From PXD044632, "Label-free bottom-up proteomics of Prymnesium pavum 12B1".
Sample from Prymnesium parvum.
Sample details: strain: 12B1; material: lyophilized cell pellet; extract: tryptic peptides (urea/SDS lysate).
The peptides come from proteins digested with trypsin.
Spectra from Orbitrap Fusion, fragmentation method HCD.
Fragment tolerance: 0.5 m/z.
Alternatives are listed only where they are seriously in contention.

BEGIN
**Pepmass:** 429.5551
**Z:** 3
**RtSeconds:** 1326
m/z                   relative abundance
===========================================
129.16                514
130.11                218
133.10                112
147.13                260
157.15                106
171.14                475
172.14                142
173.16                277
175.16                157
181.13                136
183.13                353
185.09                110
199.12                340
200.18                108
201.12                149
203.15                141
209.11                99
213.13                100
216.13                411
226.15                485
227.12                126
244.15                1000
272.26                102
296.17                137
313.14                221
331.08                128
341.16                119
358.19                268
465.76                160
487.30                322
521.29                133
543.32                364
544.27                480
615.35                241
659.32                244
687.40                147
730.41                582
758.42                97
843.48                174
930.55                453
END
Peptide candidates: {"INESIDKENPK": "99%"}
Modified residues: none
Chemical formula: C54H91N15O21
Calculated mass: 1285.6514 Da
Intensity explained: 45%
Bonds covered: 8 of 10
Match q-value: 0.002
Protein match: Iron-binding zinc finger CDGSH type domain-containing protein (AB1Y20_014871, A0AB34JVG3)
Residues: 37-47
Protein's organism: Prymnesium parvum
Neutral mass: 1285.643 Da
Annotated peaks:
y2: 244.15
y6: 730.41
y1-H2O: 129.16
y2-H2O: 226.15
y8: 930.55
y4: 487.30
y3: 358.19
y1: 147.13
y5: 615.35
y7: 843.48
y9-H2O(2+): 521.29
y3-NH3: 341.16